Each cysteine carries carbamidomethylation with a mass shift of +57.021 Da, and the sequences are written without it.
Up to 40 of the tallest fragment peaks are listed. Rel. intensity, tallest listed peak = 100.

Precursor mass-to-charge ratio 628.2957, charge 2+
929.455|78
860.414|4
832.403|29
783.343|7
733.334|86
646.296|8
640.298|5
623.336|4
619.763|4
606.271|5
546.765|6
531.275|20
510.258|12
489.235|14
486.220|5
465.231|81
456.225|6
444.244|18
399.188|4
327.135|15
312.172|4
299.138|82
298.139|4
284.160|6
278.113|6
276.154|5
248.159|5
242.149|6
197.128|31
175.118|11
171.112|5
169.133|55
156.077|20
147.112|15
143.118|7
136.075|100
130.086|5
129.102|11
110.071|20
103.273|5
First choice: YYPVSDSPAEK, near certain
Monoisotopic mass: 1254.5768 Da
Mass error: +0.0 ppm
Matched intensity: 82%
Protein: Proteasome subunit beta (AXG93_4542s1530, A0A176W2G2)
Protein positions: 258-268
Species: Marchantia polymorpha
Neutral mass: 1254.577 Da
Order taken from the database: S5-D6, P8-A9
Annotation:
129.102 → y1-18
130.086 → y1-17
136.075 → Imm-Y
147.112 → y1
169.133 → int PV-28
197.128 → int PV
276.154 → y2
284.160 → int PVS
298.139 → int PAE
299.138 → a2
327.135 → b2
399.188 → int PVSD
444.244 → y4
456.225 → y9-18^2
465.231 → y9^2
486.220 → int PVSDS
531.275 → y5
546.765 → y10^2
733.334 → y7
832.403 → y8
929.455 → y9

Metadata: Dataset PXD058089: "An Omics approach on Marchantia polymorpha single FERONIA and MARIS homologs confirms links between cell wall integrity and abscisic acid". Sampled organism(s): Marchantia polymorpha. Sample details: run type: fraction series; material: thallus with rhizoids; pooled conditions: Tak-1, Tak-2, Mpfer-1, Mpmri-1; extract: strong cation exchange fractionation; fraction: SCX fraction 5. For digestion, trypsin was used. Measured on Q Exactive Plus (HCD).